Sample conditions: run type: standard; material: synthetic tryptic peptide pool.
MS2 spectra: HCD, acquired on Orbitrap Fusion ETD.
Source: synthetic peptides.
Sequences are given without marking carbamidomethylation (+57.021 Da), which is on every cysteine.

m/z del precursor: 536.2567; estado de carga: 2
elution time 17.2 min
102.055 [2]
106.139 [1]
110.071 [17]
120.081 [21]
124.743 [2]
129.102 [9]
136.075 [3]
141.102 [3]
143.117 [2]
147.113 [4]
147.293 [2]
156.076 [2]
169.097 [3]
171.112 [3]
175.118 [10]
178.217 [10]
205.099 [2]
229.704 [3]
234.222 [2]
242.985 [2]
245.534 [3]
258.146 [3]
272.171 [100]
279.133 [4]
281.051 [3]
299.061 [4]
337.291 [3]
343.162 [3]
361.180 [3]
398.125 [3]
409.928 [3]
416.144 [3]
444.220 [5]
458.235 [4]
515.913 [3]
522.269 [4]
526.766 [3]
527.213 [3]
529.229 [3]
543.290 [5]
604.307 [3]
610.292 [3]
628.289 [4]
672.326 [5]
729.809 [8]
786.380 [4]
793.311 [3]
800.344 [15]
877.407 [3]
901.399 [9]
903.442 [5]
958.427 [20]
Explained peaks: [(272.171, "y2"), (958.427, "y10"), (800.344, "b9"), (175.118, "y1"), (901.399, "y9"), (543.290, "y5"), (444.220, "y4"), (672.326, "y6"), (628.289, "b7"), (786.380, "y8"), (171.112, "b2"), (529.229, "b6"), (258.146, "a3"), (610.292, "b7-18"), (343.162, "b4"), (102.055, "immonium E"), (143.117, "a2")]
Ranked matches:
* IGDGGEVGDPR (0.99)
Mods: none
Monoisotopic mass: 1070.4993 Da
Matched intensity: 56%
Bonds covered: 9 of 10
Observed mass: 1070.499 Da
Order taken from the database: G8-D9